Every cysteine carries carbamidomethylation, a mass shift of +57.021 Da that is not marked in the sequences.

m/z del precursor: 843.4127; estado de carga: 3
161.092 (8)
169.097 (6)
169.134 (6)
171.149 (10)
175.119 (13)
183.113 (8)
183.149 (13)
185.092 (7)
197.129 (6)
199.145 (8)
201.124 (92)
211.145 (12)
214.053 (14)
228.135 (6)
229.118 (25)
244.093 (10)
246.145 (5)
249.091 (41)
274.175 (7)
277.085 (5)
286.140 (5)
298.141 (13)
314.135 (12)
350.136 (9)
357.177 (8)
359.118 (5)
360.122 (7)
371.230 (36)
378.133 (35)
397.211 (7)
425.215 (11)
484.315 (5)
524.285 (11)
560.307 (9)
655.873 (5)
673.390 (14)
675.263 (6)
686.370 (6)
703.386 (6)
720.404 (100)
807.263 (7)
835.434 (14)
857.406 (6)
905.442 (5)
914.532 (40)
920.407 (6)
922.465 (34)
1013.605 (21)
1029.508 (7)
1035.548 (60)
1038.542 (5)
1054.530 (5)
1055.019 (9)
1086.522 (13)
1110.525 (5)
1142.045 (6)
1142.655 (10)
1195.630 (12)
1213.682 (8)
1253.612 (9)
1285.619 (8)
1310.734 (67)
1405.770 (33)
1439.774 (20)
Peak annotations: none
Shortlist: no peptide assigned
Observed mass: 2527.216 Da

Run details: The protease used was trypsin. For these measurements the instrument was Q Exactive.